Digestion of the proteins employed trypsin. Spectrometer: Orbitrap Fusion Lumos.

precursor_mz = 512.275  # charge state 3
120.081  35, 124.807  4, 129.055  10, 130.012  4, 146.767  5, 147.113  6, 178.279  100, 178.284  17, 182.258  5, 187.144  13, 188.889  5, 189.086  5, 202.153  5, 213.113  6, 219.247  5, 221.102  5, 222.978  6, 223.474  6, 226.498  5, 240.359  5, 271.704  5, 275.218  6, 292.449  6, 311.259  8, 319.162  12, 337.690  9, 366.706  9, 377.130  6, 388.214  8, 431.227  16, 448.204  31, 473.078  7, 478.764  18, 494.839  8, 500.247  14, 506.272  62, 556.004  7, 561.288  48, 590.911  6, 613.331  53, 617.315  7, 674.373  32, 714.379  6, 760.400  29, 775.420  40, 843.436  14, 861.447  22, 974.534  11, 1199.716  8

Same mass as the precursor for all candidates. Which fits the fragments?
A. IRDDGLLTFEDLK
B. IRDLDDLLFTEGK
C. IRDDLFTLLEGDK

C
Matched ions (b and y): 2 for A, 2 for B and 14 for C.

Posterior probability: 99%
Matched peaks:
120.081  imm(F)
147.113  y1
319.162  y3
337.690  y6^2+
388.214  y7^2+
431.227  b7^2+
448.204  y4
478.764  b8-H2O^2+
500.247  b4
506.272  p-H2O^3+
561.288  y5
613.331  b5
674.373  y6
760.400  b6
775.420  y7
843.436  b7-H2O
861.447  b7
974.534  b8